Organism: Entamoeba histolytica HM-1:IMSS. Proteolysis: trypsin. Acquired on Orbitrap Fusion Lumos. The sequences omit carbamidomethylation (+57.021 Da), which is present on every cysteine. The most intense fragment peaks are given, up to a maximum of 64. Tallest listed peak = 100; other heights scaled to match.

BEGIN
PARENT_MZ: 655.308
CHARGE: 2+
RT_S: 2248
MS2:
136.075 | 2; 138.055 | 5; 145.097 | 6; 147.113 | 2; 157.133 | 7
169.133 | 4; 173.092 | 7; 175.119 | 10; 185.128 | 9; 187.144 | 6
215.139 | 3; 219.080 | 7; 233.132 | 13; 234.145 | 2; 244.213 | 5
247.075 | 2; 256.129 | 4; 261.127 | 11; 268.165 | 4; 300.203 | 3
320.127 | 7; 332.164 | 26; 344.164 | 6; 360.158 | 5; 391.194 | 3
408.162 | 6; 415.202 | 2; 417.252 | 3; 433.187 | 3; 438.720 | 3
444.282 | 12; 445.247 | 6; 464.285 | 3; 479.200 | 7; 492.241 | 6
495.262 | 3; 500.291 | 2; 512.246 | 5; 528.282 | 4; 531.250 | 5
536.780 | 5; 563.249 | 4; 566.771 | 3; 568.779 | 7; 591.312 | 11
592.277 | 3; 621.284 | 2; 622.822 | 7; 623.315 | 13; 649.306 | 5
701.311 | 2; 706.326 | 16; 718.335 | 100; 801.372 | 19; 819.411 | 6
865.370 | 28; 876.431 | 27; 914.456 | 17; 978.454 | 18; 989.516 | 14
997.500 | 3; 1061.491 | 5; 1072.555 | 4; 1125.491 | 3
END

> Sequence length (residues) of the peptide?
A total of 11 residues.

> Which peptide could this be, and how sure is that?
LAM(ox)IM(ox)PETSER (0.99)

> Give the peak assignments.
{"175.119": "y1", "391.194": "y3", "492.241": "y4", "621.284": "y5", "718.335": "y6", "865.370": "y7", "433.187": "y7++", "978.454": "y8", "1125.491": "y9", "563.249": "y9++", "185.128": "b2", "332.164": "b3", "445.247": "b4", "592.277": "b5", "701.311": "y6-NH3", "801.372": "y7-CH4SO", "914.456": "y8-CH4SO", "1061.491": "y9-CH4SO", "531.250": "y9-CH4SO++", "268.165": "b3-CH4SO", "528.282": "b5-CH4SO", "157.133": "a2", "417.252": "a4", "623.315": "prec-CH4SO++", "219.080": "int(AM(ox))", "233.132": "int(M(ox)I-CO)", "261.127": "int(M(ox)I)", "408.162": "int(M(ox)IM(ox))", "479.200": "int(AM(ox)IM(ox))"}

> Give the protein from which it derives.
Adapter-related protein complex 3 (AP-3) subunit, putative (EHI_083430, B1N424), residues 404 to 414.

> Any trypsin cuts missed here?
Zero.

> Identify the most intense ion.
m/z 718.335: y6, the last 6 residues (PETSER), charge 1+.